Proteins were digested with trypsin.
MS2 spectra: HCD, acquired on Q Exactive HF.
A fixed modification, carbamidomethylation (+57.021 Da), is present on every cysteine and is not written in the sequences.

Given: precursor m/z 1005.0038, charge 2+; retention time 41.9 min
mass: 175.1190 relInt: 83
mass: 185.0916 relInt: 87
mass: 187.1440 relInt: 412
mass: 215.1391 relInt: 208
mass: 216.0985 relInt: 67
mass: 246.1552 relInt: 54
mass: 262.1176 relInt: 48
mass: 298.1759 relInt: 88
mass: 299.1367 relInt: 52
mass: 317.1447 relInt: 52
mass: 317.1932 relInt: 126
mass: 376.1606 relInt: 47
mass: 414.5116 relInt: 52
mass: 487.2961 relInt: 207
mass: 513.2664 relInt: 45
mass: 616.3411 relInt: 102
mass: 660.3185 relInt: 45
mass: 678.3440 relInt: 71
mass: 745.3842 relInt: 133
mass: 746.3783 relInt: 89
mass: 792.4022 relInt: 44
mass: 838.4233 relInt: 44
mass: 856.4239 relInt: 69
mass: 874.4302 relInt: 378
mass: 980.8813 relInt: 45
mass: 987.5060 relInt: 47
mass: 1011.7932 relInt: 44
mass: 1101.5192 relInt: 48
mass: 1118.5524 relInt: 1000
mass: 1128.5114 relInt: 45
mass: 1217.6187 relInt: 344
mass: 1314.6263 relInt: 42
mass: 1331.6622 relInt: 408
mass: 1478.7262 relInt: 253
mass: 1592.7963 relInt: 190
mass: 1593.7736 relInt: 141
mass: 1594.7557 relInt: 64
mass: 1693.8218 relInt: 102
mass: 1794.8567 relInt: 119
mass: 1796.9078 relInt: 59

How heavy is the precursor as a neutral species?
2007.993 Da, calculated as (m/z − 1.00728) × 2.

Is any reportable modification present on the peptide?
None.

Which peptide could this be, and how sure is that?
TITTNFNVLMEEEGLAAR (0.98)

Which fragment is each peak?
y1 = 175.1190, y2 = 246.1552, y3 = 317.1932, y5 = 487.2961, y6 = 616.3411, y7 = 745.3842, y8 = 874.4302, y10 = 1118.5524, y11 = 1217.6187, y12 = 1331.6622, y13 = 1478.7262, y15 = 1693.8218, y16 = 1794.8567, b2 = 215.1391, b6 = 678.3440, y8-H2O = 856.4239, y10-NH3 = 1101.5192, y12-NH3 = 1314.6263, b3-H2O = 298.1759, b5-H2O = 513.2664, b9-NH3 = 987.5060, a2 = 187.1440, internal TN = 216.0985, internal NF = 262.1176, internal TTN-H2O = 299.1367, internal TTN = 317.1447, internal NFN = 376.1606